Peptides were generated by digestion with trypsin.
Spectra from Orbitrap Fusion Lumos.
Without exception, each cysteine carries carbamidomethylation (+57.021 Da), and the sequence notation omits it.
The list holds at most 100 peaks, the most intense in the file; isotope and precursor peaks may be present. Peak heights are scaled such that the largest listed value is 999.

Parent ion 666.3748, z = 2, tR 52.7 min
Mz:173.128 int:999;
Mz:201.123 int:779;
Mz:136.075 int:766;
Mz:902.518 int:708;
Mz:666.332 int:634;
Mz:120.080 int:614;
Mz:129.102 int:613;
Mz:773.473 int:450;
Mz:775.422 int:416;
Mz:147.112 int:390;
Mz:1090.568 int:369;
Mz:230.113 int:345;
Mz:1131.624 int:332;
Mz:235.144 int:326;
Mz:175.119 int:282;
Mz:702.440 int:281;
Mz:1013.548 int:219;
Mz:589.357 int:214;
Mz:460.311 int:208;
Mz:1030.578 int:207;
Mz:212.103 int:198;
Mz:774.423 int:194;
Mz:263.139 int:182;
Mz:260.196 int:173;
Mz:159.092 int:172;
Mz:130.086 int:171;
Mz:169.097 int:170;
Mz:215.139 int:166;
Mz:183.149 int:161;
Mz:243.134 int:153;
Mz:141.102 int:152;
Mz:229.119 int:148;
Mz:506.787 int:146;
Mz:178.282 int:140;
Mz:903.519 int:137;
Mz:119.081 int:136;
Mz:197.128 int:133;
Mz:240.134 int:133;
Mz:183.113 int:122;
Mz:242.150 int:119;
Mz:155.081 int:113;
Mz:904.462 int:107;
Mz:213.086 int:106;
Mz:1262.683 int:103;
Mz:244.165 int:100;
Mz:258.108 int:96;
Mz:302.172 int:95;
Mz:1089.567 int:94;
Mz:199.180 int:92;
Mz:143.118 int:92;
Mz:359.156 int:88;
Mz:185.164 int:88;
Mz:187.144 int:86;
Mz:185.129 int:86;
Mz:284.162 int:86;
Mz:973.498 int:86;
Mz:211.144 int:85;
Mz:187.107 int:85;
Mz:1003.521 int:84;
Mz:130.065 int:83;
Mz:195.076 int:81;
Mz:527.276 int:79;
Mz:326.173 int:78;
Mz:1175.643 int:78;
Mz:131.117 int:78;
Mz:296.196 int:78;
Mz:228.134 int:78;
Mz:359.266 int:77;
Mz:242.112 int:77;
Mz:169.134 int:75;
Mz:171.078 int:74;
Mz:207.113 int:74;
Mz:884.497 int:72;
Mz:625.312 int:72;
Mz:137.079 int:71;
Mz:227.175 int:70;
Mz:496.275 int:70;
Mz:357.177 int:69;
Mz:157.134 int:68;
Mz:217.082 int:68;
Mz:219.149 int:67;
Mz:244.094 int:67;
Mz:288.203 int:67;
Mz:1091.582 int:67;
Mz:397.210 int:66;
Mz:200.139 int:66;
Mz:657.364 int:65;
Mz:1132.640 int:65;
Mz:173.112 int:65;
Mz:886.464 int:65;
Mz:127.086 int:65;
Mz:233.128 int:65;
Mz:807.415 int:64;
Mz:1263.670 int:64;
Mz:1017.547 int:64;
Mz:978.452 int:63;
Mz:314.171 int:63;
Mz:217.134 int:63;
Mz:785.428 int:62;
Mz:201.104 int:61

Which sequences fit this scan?
  SLTQEALETVLK - very strong

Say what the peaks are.
129.102 = y1-H2O, 130.086 = y1-NH3, 147.112 = y1, 173.128 = a2, 183.113 = b2-H2O, 201.123 = b2, 260.196 = y2, 284.162 = b3-H2O, 302.172 = b3, 314.171 = internal-EAL, 359.156 = internal-TQE, 359.266 = y3, 460.311 = y4, 506.787 = y9-H2O++, 589.357 = y5, 657.364 = prec-H2O++, 702.440 = y6, 773.473 = y7, 902.518 = y8, 903.519 = y8 M+1, 1013.548 = y9-NH3, 1030.578 = y9, 1131.624 = y10

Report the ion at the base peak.
Identity of m/z 173.128: a2 - the first 2 residues (SL), charge 1+, minus CO.

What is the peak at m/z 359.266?
m/z 359.266 is assigned as y3, that is, the last 3 residues (VLK), charge 1+.